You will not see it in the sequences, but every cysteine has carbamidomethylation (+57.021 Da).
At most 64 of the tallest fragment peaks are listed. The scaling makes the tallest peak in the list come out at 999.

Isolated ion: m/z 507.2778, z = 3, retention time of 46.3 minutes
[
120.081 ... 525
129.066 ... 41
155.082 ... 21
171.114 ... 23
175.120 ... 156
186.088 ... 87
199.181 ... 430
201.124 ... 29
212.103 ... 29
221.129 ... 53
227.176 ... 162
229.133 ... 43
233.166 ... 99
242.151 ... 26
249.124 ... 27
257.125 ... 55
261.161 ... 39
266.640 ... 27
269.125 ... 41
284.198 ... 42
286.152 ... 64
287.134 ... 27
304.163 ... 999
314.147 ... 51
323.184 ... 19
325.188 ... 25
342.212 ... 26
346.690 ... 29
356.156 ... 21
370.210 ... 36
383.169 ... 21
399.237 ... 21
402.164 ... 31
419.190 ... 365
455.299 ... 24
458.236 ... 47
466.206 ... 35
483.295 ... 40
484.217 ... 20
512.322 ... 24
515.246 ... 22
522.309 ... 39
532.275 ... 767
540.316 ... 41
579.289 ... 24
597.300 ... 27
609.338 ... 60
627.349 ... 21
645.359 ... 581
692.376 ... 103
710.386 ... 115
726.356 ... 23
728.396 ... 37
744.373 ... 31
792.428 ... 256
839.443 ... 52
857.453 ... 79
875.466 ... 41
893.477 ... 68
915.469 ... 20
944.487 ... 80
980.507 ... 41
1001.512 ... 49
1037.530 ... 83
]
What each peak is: {"175.12": "y1 +R", "304.16": "y2 +E", "419.19": "y3 +D", "532.28": "y4 +I", "266.64": "y4^2", "645.36": "y5 +I", "323.18": "y5^2", "792.43": "y6 +F", "893.48": "y7 +T", "980.51": "y8 +S", "1037.53": "y9 +G", "227.18": "b2 +LL", "284.20": "b3 +G", "483.30": "b6 +AGA", "540.32": "b7 +G", "627.35": "b8 +S", "728.40": "b9 +T", "875.47": "b10 +F", "286.15": "y2-H2O", "287.13": "y2-NH3", "402.16": "y3-NH3", "515.25": "y4-NH3", "522.31": "b7-H2O", "609.34": "b8-H2O", "710.39": "b9-H2O", "857.45": "b10-H2O", "199.18": "a2", "455.30": "a6", "512.32": "a7", "129.07": "internal GA", "171.11": "internal LG", "186.09": "internal GAG", "221.13": "internal TF-CO", "233.17": "internal FI-CO", "242.15": "internal LGA", "249.12": "internal TF", "257.13": "internal GAGA", "261.16": "internal FI", "120.08": "imm. F"}
Call: LLGAGAGSTFIIDER [secure, 99%]
PTMs: none; Calculated monoisotopic mass: 1518.8042 Da; Mass error: +4.8 ppm; From protein: Cadherin-19 (CDH19, Q9H159); Organism: Homo sapiens; Measured neutral mass: 1518.812 Da; Order taken from the database: A4-A6

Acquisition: Derived from Homo sapiens. Protease for the digest: trypsin. Peptide fragmentation: HCD.